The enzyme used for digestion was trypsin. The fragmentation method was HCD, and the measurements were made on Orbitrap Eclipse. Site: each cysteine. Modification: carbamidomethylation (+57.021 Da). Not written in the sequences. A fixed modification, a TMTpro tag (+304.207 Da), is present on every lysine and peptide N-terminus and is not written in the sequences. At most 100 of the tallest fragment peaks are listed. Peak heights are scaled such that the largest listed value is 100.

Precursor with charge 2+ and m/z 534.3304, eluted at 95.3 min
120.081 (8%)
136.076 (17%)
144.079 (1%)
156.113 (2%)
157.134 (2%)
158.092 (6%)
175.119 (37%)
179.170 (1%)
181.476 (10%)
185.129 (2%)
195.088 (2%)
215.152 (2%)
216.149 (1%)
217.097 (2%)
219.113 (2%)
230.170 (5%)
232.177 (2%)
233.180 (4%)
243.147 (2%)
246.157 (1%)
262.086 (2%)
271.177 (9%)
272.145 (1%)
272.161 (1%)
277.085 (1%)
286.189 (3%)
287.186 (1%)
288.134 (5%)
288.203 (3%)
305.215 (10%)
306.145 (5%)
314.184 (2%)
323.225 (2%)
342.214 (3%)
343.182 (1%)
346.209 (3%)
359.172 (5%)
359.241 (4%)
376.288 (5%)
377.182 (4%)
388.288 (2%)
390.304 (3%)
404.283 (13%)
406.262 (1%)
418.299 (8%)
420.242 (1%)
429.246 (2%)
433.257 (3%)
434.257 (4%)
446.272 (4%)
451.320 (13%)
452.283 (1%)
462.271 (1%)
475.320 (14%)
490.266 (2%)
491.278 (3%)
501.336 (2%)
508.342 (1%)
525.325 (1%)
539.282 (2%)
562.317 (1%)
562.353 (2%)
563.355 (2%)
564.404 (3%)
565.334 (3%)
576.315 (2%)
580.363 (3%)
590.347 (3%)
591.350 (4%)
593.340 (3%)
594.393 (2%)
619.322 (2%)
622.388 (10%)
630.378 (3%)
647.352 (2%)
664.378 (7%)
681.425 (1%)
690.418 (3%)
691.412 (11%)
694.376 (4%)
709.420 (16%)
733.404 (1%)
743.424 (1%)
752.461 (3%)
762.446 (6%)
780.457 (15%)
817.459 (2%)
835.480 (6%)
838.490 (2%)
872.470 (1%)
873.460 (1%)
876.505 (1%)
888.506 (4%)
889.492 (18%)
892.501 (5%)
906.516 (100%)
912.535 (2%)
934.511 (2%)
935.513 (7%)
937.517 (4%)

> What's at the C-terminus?
It is arginine (R).

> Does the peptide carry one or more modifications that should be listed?
No reportable modification.

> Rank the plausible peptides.
VAFSAIR
Confidence in the match: 90%
Close rivals: VAFSALR, 5%
The I/L forms fit the peaks equally well.

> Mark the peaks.
y1	175.119
b4	709.420
b5	780.457
b2	475.320
b1	404.283
b4-H2O	691.412
b3	622.388
tag ion	305.215
y2-NH3	271.177
imm(F)	120.081
y6	664.378
y1-NH3	158.092
b5-H2O	762.446
internal AFS-H2O	288.134
a1	376.288
internal AFS	306.145
internal AFSA	377.182
y4	446.272
y3	359.241
a5	752.461
y3-NH3	342.214
y2	288.203
y5	593.340
y4-NH3	429.246
y6-NH3	647.352
y5-NH3	576.315
a3	594.393
internal SAI	272.161
parent-H2O++	525.325
a4	681.425

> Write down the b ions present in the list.
b1, b2, b3, b4 and b5.

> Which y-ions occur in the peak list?
y1, y2, y3, y4, y5 and y6.

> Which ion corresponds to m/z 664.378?
That's y6 at m/z 664.378, in other words the last 6 residues (AFSAIR), charge 1+.